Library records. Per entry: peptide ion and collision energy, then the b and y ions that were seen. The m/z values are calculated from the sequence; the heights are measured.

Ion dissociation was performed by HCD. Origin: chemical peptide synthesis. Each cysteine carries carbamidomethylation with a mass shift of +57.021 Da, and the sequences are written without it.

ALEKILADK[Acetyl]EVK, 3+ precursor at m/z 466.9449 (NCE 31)
BEGIN PEAKS
#1 147.1128,20 = y1
#2 185.1284,37 = b2
#3 246.1812,27 = y2
#4 273.1683,3 = y4(2+)
#5 314.1711,6 = b3
#6 330.6818,3 = y5(2+)
#7 366.2003,3 = y6(2+)
#8 375.2238,10 = y3
#9 422.7424,1 = y7(2+)
#10 442.2660,13 = b4
#11 543.3319,29 = y9(2+)
#12 545.3293,43 = y4
#13 555.3501,44 = b5
#14 607.8531,23 = y10(2+)
#15 660.3563,71 = y5
#16 664.3952,11 = y11(2+)
#17 668.4341,13 = b6
#18 731.3934,100 = y6
#19 739.4713,3 = b7
#20 844.4775,95 = y7
#21 854.4982,2 = b8
#22 957.5615,63 = y8
#23 1085.6565,4 = y9
END PEAKS

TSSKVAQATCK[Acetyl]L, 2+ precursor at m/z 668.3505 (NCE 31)
BEGIN PEAKS
#1 132.1019,3 = y1
#2 189.0870,9 = b2
#3 302.2074,100 = y2
#4 387.2112,5 = b8(2+)
#5 404.2140,9 = b4
#6 462.2381,51 = y3
#7 503.2824,24 = b5
#8 563.2858,18 = y4
#9 574.3195,28 = b6
#10 602.8032,4 = b11(2+)
#11 634.3229,7 = y5
#12 702.3781,26 = b7
#13 762.3815,4 = y6
#14 773.4152,29 = b8
#15 874.4629,31 = b9
#16 1034.4935,27 = b10
#17 1147.6140,9 = y10
END PEAKS

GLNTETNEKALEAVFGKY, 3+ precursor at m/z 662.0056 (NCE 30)
BEGIN PEAKS
#1 171.1128,57 = b2
#2 182.0812,40 = y1
#3 285.1557,19 = b3
#4 310.1761,35 = y2
#5 367.1976,54 = y3
#6 386.2034,10 = b4
#7 514.2660,75 = y4
#8 563.3188,8 = y10(2+)
#9 613.3344,22 = y5
#10 627.8401,5 = y11(2+)
#11 684.3715,30 = y6
#12 684.8615,10 = y12(2+)
#13 735.3854,61 = y13(2+)
#14 799.9067,49 = y14(2+)
#15 813.4141,31 = y7
#16 850.4305,63 = y15(2+)
#17 907.4520,100 = y16(2+)
#18 926.4982,22 = y8
#19 997.5353,16 = y9
#20 1058.5112,10 = b10
#21 1125.6302,7 = y10
#22 1300.6379,8 = b12
END PEAKS

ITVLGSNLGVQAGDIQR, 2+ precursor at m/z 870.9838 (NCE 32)
BEGIN PEAKS
#1 175.1190,16 = y1
#2 215.1390,20 = b2
#3 303.1775,8 = y2
#4 314.2074,15 = b3
#5 416.2616,34 = y3
#6 427.2915,3 = b4
#7 484.3130,2 = b5
#8 531.2885,5 = y4
#9 588.3100,21 = y5
#10 659.3471,30 = y6
#11 685.3879,4 = b7
#12 714.3837,2 = y14(2+)
#13 787.4057,42 = y7
#14 798.4720,4 = b8
#15 886.4741,19 = y8
#16 943.4955,100 = y9
#17 1056.5796,27 = y10
#18 1170.6226,22 = y11
#19 1257.6545,24 = y12
#20 1314.6760,74 = y13
#21 1427.7601,22 = y14
#22 1526.8285,5 = y15
END PEAKS

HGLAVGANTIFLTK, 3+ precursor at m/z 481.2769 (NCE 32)
BEGIN PEAKS
#1 147.1128,16 = y1
#2 195.0876,16 = b2
#3 239.6423,4 = b5(2+)
#4 248.1605,44 = y2
#5 268.1530,9 = b6(2+)
#6 303.6715,2 = b7(2+)
#7 308.1717,26 = b3
#8 361.2445,28 = y3
#9 379.2088,98 = b4
#10 411.2169,15 = b9(2+)
#11 478.2773,41 = b5
#12 508.3130,86 = y4
#13 535.2987,100 = b6
#14 606.3358,37 = b7
#15 621.3970,40 = y5
#16 720.3787,21 = b8
#17 722.4447,27 = y6
#18 821.4265,9 = b9
#19 836.4876,24 = y7
#20 907.5247,3 = y8
#21 934.5105,2 = b10
#22 964.5462,6 = y9
END PEAKS

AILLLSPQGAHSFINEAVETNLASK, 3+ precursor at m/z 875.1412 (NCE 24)
BEGIN PEAKS
#1 185.1284,23 = b2
#2 234.1448,4 = y2
#3 298.2125,51 = b3
#4 305.1819,3 = y3
#5 411.2966,41 = b4
#6 524.3807,18 = b5
#7 532.3090,2 = y5
#8 611.4127,10 = b6
#9 633.3566,6 = y6
#10 762.3992,13 = y7
#11 781.9381,1 = b15(2+)
#12 830.4205,2 = y15(2+)
#13 846.4594,4 = b16(2+)
#14 861.4677,12 = y8
#15 865.9390,1 = y16(2+)
#16 881.9780,3 = b17(2+)
#17 894.4498,4 = y17(2+)
#18 931.5121,1 = b18(2+)
#19 932.5048,9 = y9
#20 958.4791,2 = y18(2+)
#21 1007.0054,70 = y19(2+)
#22 1050.5215,100 = y20(2+)
#23 1061.5474,3 = y10
#24 1107.0635,70 = y21(2+)
#25 1163.6055,32 = y22(2+)
#26 1175.5902,5 = y11
#27 1220.1476,19 = y23(2+)
#28 1288.6743,2 = y12
#29 1448.8260,1 = b14
#30 1522.7748,1 = y14
#31 1659.8336,1 = y15
END PEAKS

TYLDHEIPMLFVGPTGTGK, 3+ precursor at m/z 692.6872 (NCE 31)
BEGIN PEAKS
#1 204.1343,4 = y2
#2 265.1183,2 = b2
#3 280.6556,6 = y6(2+)
#4 305.1819,5 = y3
#5 358.7005,2 = y8(2+)
#6 362.2034,7 = y4
#7 463.2511,5 = y5
#8 485.2375,12 = b8(2+)
#9 550.7577,11 = b9(2+)
#10 560.3038,32 = y6
#11 602.8234,2 = y12(2+)
#12 607.2997,10 = b10(2+)
#13 617.3253,100 = y7
#14 630.2882,4 = b5
#15 680.8339,3 = b11(2+)
#16 716.3937,46 = y8
#17 759.3308,22 = b6
#18 863.4622,30 = y9
#19 872.4149,51 = b7
#20 969.4677,3 = b8
#21 976.5462,8 = y10
#22 1100.5081,34 = b9
#23 1107.5867,2 = y11
#24 1204.6394,2 = y12
#25 1213.5922,21 = b10
#26 1360.6606,5 = b11
END PEAKS